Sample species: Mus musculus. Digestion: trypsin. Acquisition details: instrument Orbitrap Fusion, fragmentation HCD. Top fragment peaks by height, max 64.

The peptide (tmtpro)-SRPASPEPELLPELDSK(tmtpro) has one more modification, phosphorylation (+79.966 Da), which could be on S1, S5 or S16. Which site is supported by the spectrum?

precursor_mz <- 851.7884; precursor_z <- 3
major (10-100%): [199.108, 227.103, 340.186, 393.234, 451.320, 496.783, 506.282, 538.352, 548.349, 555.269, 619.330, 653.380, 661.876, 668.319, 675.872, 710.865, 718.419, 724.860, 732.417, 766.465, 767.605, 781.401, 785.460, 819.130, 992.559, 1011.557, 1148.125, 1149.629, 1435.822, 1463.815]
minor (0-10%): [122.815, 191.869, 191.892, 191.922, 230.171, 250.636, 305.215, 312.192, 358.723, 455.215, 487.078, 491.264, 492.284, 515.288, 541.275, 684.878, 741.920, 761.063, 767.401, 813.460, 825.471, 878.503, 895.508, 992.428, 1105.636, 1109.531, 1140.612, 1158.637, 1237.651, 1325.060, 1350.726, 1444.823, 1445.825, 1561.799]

What is seen for b4(2+) at 358.723 and b2 at 548.349 fits S5 and does not fit S1. With the modification on S5 there is a fit to y2 at 538.352, b7(2+) at 555.269 and y6 at 992.559; with it on S16 there is not. The location is S5: (tmtpro)-SRPAS(ph)PEPELLPELDSK(tmtpro).

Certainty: firm, 99%
Peaks accounted for: 199.108 int(PE-CO) | 227.103 int(PE) | 305.215 tag ion | 340.186 int(PEL) | 358.723 b4(2+) | 393.234 b5-H3PO4(2+) | 451.320 y1 | 455.215 int(PELD) | 496.783 y6(2+) | 506.282 b7-H3PO4(2+) | 538.352 y2 | 548.349 b2 | 555.269 b7(2+) | 619.330 b9-H3PO4(2+) | 653.380 y3 | 668.319 b9(2+) | 675.872 b10-H3PO4(2+) | 724.860 b10(2+) | 732.417 b11-H3PO4(2+) | 766.465 y4 | 781.401 b11(2+) | 785.460 b5-H3PO4 | 819.130 precursor-H3PO4(3+) | 895.508 y5 | 992.559 y6 | 1011.557 b7-H3PO4 | 1105.636 y7 | 1109.531 b7 | 1237.651 b9-H3PO4 | 1350.726 b10-H3PO4 | 1444.823 y10 | 1445.825 y10+i | 1463.815 b11-H3PO4 | 1561.799 b11